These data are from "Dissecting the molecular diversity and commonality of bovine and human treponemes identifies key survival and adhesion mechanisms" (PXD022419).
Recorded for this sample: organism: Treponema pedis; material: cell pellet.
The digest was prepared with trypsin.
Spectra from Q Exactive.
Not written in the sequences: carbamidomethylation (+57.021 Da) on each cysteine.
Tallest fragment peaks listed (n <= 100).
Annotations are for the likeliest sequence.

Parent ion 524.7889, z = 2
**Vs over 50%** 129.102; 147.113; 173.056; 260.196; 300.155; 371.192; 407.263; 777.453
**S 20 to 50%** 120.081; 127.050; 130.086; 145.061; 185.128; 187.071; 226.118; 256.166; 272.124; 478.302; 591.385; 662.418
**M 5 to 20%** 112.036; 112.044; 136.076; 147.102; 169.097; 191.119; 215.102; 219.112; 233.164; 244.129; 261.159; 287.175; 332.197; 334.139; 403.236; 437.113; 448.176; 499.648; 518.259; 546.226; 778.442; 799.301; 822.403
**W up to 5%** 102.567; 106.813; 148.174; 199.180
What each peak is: 777.453 = y7+ | 371.192 = DALA internal | 300.155 = DAL internal | 129.102 = y1-H2O+ | 407.263 = y3+ | 260.196 = y2+ | 173.056 = b2+ | 147.113 = y1+ | 120.081 = immonium F | 478.302 = y4+ | 662.418 = y6+ | 130.086 = y1-NH3+ | 272.124 = b3+ | 187.071 = DA internal | 145.061 = a2+ | 591.385 = y5+ | 256.166 = ALA internal | 185.128 = AL internal | 219.112 = AF internal | 233.164 = FL-CO internal | 244.129 = a3+ | 332.197 = LAF internal | 215.102 = VD internal | 403.236 = ALAF internal | 191.119 = AF-CO internal | 261.159 = FL internal
Putative peptide: DGVDALAFLK
Certainty: very high
Elemental formula: C48H77N11O15; Bond coverage: 8 of 9; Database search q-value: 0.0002; Protein match: Galactoside ABC transporter permease (TPE_2605, S5ZQZ4); Position in protein: 36-45; Order not shown by the fragments: D1-G2